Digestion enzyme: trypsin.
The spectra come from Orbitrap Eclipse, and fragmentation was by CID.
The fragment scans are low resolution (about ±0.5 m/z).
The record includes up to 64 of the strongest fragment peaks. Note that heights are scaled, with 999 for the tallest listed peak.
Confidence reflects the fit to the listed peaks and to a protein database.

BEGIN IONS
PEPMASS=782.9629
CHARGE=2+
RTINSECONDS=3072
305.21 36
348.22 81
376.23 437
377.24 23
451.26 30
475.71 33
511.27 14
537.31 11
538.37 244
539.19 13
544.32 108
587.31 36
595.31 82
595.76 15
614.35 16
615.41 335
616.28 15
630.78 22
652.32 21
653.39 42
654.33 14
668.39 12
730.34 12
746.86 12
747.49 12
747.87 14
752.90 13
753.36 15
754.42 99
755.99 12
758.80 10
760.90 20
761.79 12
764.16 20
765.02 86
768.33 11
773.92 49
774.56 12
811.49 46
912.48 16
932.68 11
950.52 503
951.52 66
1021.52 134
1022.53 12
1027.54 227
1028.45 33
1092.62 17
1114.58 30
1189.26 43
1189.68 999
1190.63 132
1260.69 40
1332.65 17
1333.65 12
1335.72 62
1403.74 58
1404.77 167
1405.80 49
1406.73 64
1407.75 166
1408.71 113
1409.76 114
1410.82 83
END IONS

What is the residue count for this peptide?
A total of 10 residues.

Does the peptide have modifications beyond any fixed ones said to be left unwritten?
Reportable modification: yes; a TMTpro tag on the N-terminus and a TMTpro tag on K10.

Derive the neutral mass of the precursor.
Multiplying (m/z − 1.00728) by 2 gives a neutral mass of 1563.911 Da.

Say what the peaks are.
m/z 451.26: y(1)
m/z 538.37: y(2)
m/z 653.39: y(3)
m/z 754.42: y(4)
m/z 950.52: y(6)
m/z 475.71: y(6)++
m/z 1021.52: y(7)
m/z 1189.68: y(9)
m/z 595.31: y(9)++
m/z 376.23: b(1)
m/z 544.32: b(3)
m/z 615.41: b(4)
m/z 811.49: b(6)
m/z 1027.54: b(8)
m/z 1114.58: b(9)
m/z 348.22: a(1)
m/z 587.31: a(4)
m/z 773.92: parent-H2O++
m/z 377.24: b(1) iso1
m/z 539.19: y(2) iso1
m/z 616.28: b(4) iso1
m/z 654.33: y(3) iso1
m/z 951.52: y(6) iso1
m/z 1022.53: y(7) iso1
m/z 1028.45: b(8) iso1
m/z 1190.63: y(9) iso1

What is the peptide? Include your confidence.
* [+304.2071]-APAAPVTDSK[+304.2071], confident

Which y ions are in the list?
y1, y2, y3, y4, y6, y7 and y9.